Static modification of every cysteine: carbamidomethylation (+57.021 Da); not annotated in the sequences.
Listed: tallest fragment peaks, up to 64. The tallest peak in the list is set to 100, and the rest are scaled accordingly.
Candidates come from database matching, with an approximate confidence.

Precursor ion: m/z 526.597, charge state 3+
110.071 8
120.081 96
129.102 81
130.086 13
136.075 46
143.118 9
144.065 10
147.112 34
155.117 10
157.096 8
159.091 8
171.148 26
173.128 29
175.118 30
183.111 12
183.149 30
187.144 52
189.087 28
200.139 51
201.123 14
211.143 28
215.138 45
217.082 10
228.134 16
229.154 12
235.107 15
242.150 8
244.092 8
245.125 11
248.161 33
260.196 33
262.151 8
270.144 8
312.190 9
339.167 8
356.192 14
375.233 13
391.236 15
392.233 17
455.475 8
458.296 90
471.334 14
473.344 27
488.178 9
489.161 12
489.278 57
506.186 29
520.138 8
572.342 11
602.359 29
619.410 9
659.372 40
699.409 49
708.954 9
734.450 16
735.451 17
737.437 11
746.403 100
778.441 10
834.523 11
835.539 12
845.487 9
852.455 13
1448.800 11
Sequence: NLQDFDVSSNPLTK
Confidence: 0.99
Modifications: none; Chemical formula: C68H108N18O25; Protein match: SCRIB (MEDL_5101, A0A8S3Q6B9); Neutral mass: 1576.769 Da; Residues whose order the peaks leave open: N1-L2, D4-V7, P11-L12
Peak assignments:
120.081	immonium F
129.102	y1-H2O
130.086	y1-NH3
147.112	y1
200.139	a2
228.134	b2
248.161	y2
312.190	int. PLT
339.167	b3-NH3
356.192	b3
458.296	y4
506.186	int. QDFD
572.342	y5
659.372	y6
746.403	y7

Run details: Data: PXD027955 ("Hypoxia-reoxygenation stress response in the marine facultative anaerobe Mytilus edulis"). The sample was taken from Mytilus edulis. Peptides were produced with trypsin as the protease. Acquisition was done on Q Exactive.